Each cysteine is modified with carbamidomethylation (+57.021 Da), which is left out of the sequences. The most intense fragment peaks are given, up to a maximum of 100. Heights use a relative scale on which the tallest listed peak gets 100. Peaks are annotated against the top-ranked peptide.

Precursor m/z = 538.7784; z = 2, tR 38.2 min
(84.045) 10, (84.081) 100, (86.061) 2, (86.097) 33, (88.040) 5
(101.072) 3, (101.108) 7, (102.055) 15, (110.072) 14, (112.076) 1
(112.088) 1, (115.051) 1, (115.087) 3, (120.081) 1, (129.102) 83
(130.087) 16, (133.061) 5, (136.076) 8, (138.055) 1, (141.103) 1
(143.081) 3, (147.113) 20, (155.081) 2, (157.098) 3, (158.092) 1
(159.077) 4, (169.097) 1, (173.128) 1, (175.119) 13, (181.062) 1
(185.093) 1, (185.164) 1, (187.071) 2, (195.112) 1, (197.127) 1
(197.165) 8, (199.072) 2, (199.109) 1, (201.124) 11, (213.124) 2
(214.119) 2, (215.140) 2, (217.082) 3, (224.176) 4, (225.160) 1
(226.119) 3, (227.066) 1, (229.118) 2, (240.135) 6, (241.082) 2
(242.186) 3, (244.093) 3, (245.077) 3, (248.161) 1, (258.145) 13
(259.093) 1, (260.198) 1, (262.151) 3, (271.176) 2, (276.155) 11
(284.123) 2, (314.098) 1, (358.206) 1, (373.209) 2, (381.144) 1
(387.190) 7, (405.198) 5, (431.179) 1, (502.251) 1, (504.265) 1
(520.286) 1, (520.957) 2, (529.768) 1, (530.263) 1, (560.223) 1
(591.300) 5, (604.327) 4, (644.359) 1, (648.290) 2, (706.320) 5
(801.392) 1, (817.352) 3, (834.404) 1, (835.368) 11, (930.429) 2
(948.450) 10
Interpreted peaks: 84.081 imm(K-NH3); 129.102 y1-H2O; 86.097 imm(L/I); 147.113 y1; 130.087 y1-NH3; 102.055 imm(E); 258.145 y2-H2O; 835.368 y7; 276.155 y2; 948.450 y8; 84.045 imm(E-H2O); 387.190 y3-H2O; 101.108 a1; 706.320 y6; 591.300 y5; 405.198 y3; 88.040 imm(D); 224.176 b2-H2O; 242.186 b2; 817.352 y7-H2O; 930.429 b8; 801.392 b7; 530.263 p-NH3²⁺; 431.179 int EDSV; 225.160 b2-NH3; 504.265 y4; 529.768 p-H2O²⁺
Candidates, best first:
#1 KLEDSVEEK: 99%
Formula: C45H77N11O19 | Share of listed intensity explained: 70% | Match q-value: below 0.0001 | Protein match: alpha-amylase (LOC100817238, K7L8M7) | Residues: 145-153 | Protein's organism: Glycine max | Neutral mass: 1075.542 Da

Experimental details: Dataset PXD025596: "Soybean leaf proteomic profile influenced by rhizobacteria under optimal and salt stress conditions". The sample was prepared from Glycine max. Soybean seeds were inoculated with the rhizobacteria Rhizobium sp. SL42, Hydrogenophaga sp. SL48, or both, with or without Bradyrhizobium japonicum, and grown under optimal or 150 mM NaCl conditions. Leaf proteomes were compared between inoculated and control plants to study growth promotion and salt stress responses. The sample: material: leaf; setting: growth chamber, vermiculite; time: 28 days after planting. Protease used: trypsin. The spectra were recorded on Q Exactive HF.